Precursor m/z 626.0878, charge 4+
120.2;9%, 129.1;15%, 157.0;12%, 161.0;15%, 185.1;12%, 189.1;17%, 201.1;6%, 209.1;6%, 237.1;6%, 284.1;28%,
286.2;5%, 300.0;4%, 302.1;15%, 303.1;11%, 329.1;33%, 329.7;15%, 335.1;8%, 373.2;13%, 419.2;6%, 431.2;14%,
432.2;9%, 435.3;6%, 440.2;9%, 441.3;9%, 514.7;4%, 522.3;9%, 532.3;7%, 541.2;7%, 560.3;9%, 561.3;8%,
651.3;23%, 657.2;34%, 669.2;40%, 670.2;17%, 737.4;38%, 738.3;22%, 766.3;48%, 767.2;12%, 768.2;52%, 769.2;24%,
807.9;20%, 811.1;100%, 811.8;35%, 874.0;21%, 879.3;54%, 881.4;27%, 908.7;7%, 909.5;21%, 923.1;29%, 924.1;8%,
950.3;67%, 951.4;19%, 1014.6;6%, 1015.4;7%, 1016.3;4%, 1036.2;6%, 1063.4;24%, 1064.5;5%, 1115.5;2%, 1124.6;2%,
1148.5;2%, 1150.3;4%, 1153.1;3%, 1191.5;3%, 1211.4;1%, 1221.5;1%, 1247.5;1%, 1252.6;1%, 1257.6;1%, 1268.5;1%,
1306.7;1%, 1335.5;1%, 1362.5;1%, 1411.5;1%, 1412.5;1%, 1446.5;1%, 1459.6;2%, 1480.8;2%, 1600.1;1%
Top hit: TQRPADVIFSTIREMVPEKGAR, probability 99%
PTMs: none
Error: +0.0 ppm
Explained intensity: 46%
Neutral mass: 2500.322 Da
Order not fixed by the main ion series: T1-D6, T11-E14, M15-V16, K19-R22
Interpreted peaks:
- y4, 431.2
- y5, 560.3
- y6, 657.2
- y6^2+, 329.1
- y13^2+, 737.4
- y14^2+, 811.1
- y14^3+, 541.2
- b6, 669.2
- b6^2+, 335.1
- b7, 768.2
- b8, 881.4
- b9^2+, 514.7
- b10, 1115.5
- b14^2+, 807.9
- b16^2+, 923.1
- b18^2+, 1036.2
- y1-18, 157.0
- y3-17, 286.2
- y21-18^2+, 1191.5
- b6-18, 651.3
- immonium F, 120.2
- b6 isotope, 670.2
- b7 isotope, 769.2

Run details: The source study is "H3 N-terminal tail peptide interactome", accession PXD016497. Organism of origin: Xenopus laevis. The sample: material: egg extract; extract: biotinylated H3.3 N-terminal tail peptide pull-down, streptavidin beads. Digestion was done with trypsin. Fragmentation by HCD; spectra measured on Orbitrap Fusion. Fragment tolerance: 0.5 m/z.